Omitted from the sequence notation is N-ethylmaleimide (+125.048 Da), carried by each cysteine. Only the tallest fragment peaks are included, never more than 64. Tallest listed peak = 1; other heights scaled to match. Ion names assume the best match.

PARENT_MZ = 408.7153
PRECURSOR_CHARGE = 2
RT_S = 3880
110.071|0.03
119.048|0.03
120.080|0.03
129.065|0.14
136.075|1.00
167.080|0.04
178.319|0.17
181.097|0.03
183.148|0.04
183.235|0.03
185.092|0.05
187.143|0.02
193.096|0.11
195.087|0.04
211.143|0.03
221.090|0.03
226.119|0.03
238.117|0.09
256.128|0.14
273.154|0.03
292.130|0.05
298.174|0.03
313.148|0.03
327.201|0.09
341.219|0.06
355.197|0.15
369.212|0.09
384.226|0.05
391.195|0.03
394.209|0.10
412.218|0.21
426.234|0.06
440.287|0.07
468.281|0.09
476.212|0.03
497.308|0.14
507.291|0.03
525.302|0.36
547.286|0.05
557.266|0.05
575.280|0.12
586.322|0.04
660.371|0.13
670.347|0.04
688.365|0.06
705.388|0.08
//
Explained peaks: 341.219 y3+ +PPK | 525.302 y5+ +SP | 688.365 y6+ +Y | 292.130 b2+ +QY | 476.212 b4+ +SP | 507.291 y5-H2O+ | 670.347 y6-H2O+ | 136.075 imm. Y
Proposed peptide: QYSPPPK
P(correct): 75%
Other candidates: nothing close

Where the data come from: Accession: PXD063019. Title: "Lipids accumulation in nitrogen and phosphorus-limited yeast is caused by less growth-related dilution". The study's record names Yarrowia lipolytica and Rhodotorula toruloides. Cryomilled cells lysed in SDS, reduced, NEM-alkylated, methanol-chloroform precipitated, UPS2 spiked, LysC/trypsin digested, medium-pH reverse-phase fractionated into 24 fractions; label-free DDA on nLC-1200 with Orbitrap Fusion Lumos, 90-min gradient. Sample conditions: strain: IFO0880; material: cells; method: label-free data-dependent acquisition, Orbitrap Fusion Lumos. enzyme=trypsin. Spectra were acquired by HCD fragmentation.